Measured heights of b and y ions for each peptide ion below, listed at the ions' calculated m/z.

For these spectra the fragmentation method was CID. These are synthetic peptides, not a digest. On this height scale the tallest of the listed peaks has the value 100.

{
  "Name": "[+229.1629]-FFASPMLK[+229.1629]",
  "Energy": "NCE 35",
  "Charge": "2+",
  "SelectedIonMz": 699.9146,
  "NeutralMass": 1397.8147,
  "msms": [[359.230,6,"y4^2+"],[376.276,32,"y1"],[377.239,43,"b1"],[438.265,3,"y6^2+"],[489.360,20,"y2"],[511.799,5,"y7^2+"],[524.307,37,"b2"],[595.344,53,"b3"],[620.400,12,"y3"],[682.376,100,"b4"],[717.453,81,"y4"],[779.429,4,"b5"],[804.485,58,"y5"],[875.522,47,"y6"],[910.469,20,"b6"],[1022.591,53,"y7"],[1023.553,32,"b7"]]
}

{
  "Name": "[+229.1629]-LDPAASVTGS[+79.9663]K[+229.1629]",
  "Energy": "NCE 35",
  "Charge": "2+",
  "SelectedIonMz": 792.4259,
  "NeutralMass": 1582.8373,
  "msms": [[343.254,11,"b1"],[376.276,21,"y1"],[458.281,100,"b2"],[515.263,1,"y8^2+"],[543.274,5,"y2"],[555.334,1,"b3"],[563.789,2,"y9^2+"],[600.296,3,"y3"],[621.302,2,"y10^2+"],[626.371,5,"b4"],[697.408,29,"b5"],[701.343,5,"y4"],[784.440,14,"b6"],[883.509,5,"b7"],[887.444,5,"y6"],[958.481,2,"y7"],[984.556,5,"b8"],[1029.518,24,"y8"],[1041.578,4,"b9"],[1126.571,50,"y9"],[1208.576,3,"b10"],[1241.598,7,"y10"]]
}